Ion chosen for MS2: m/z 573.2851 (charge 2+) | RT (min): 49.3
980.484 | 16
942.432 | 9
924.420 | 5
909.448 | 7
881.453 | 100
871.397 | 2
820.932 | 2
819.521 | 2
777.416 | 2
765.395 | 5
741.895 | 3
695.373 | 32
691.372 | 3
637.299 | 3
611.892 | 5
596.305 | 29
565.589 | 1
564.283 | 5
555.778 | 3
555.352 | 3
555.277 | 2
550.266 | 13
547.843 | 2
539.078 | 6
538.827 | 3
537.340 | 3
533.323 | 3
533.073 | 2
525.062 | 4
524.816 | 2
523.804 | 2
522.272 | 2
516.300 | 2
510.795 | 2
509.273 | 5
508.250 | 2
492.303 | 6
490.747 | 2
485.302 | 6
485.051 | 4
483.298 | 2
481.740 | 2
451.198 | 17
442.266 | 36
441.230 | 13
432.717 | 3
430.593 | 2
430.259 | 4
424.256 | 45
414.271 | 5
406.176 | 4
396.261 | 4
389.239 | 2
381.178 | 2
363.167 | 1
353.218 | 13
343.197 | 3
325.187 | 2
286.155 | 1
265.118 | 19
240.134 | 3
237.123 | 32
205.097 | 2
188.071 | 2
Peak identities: 237.123 [y2], 381.178 [y4], 509.273 [y5], 596.305 [y6], 695.373 [y7], 881.453 [y8], 441.230 [y8++], 265.118 [b2], 451.198 [b3], 550.266 [b4], 637.299 [b5], 765.395 [b6], 909.448 [b8], 980.484 [b9], 490.747 [b9++], 363.167 [y4-H2O], 432.717 [y8-NH3++], 481.740 [b9-H2O++], 522.272 [a4], 564.283 [precursor-H2O++], 286.155 [internal WV]
ID: TYWVSKGSAF
Estimated probability: 0.99
Formula: C55H76N12O15
Error: +0.3 ppm
Intensity explained: 59%
Bonds covered: 7 of 9
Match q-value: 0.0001
Source protein: Phenylalanine--tRNA ligase alpha subunit (FARSA, Q9Y285)
Protein positions: 172-181
Neutral mass: 1144.556 Da

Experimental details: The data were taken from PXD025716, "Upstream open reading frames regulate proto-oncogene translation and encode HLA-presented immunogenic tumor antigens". The sample was obtained from Homo sapiens. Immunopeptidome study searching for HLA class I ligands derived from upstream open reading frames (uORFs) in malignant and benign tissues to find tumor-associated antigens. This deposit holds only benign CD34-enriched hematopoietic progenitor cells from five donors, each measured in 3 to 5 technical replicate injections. The sample: material: CD34-enriched hematopoietic progenitor cells from mobilized blood; clinical group: benign (no hematological malignancy); extract: HLA class I peptides (W6/32 immunoaffinity); method: nano-LC-MS/MS, Orbitrap Fusion Lumos, CID, positive. These peptides were analyzed without prior protease digestion. The experiment used CID for fragmentation.